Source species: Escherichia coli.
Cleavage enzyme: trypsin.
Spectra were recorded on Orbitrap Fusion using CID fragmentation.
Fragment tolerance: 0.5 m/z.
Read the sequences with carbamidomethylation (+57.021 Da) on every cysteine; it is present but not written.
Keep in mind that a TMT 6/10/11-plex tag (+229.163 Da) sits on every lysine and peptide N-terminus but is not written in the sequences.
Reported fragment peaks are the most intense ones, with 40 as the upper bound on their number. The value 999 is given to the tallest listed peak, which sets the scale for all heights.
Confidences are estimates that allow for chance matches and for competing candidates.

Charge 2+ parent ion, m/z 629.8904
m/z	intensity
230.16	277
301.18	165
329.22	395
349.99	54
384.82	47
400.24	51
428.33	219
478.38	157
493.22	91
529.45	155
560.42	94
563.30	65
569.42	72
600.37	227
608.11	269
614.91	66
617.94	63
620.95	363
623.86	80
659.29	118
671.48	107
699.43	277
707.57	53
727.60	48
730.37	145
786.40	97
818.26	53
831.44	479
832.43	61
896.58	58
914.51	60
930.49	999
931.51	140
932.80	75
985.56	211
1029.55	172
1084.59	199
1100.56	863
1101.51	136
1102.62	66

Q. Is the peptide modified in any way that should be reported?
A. Modifications to report: none.

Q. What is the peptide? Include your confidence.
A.
1. VVTAVSQAVR (confidence 99%)

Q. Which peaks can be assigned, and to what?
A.
301.18 → a1+
329.22 → b1+
400.24 → a2+
428.33 → b2+
529.45 → b3+
560.42 → y5+
600.37 → b4+
620.95 → parent-H2O++
659.29 → y6+
671.48 → a5+
699.43 → b5+
730.37 → y7+
786.40 → b6+
831.44 → y8+
832.43 → y8+ isotope
896.58 → b7-H2O+
914.51 → b7+
930.49 → y9+
931.51 → y9+ isotope
985.56 → b8+
1084.59 → b9+